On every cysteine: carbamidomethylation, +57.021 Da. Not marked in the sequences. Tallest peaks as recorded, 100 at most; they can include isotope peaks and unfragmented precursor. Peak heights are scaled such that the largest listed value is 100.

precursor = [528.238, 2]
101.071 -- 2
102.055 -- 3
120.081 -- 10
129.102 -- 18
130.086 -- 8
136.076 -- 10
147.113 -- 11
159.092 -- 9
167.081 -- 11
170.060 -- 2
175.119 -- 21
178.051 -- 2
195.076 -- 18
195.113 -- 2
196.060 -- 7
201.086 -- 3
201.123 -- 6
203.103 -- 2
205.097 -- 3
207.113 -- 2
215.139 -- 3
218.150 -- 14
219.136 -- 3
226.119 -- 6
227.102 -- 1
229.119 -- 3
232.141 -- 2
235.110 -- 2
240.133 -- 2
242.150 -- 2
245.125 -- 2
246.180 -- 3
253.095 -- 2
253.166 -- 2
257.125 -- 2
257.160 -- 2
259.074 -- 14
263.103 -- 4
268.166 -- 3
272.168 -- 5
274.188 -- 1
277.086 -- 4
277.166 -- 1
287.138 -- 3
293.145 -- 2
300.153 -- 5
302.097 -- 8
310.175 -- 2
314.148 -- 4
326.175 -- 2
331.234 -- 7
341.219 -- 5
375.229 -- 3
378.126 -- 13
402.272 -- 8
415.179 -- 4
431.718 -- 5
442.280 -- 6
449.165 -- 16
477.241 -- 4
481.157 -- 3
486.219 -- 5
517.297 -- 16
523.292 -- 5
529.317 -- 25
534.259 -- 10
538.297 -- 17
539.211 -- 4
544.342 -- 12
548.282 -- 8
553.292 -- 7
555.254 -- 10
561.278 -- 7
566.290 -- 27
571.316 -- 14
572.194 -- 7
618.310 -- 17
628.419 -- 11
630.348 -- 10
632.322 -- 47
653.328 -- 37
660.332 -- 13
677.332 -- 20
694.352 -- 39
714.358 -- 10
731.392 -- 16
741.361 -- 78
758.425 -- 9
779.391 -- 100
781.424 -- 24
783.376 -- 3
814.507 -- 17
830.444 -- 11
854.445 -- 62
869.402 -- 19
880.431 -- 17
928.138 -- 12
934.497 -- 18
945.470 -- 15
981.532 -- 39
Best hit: EM(+15.99)FDDALAK - confident, 99%
PTMs: oxidation on M2
Share of listed intensity explained: 27%
Cleavages seen: 7 of 8
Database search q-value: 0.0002
Protein: PDZ domain-containing protein (CHLRE_01g031100v5, A0A2K3E6S5)
Residues: 205-213
Neutral mass: 1054.461 Da
Order not shown by the fragments: E1-M2
Peak identities: 147.113 (y1), 218.150 (y2), 331.234 (y3), 402.272 (y4), 517.297 (y5), 632.322 (y6), 779.391 (y7), 277.086 (b2), 129.102 (y1-H2O), 130.086 (y1-NH3), 201.123 (y2-NH3), 259.074 (b2-H2O), 102.055 (a1), 300.153 (internal DAL), 302.097 (internal DDA), 378.126 (internal FDD), 415.179 (internal DDAL), 449.165 (internal FDDA), 120.081 (Imm-F)

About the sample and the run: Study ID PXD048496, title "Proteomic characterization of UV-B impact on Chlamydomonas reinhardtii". Sample origin: Chlamydomonas reinhardtii. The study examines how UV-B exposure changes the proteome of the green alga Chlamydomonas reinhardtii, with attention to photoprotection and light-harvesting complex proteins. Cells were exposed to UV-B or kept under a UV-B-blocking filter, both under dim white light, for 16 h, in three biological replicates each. Cleavage enzyme: trypsin. The measurements were made on Q Exactive HF.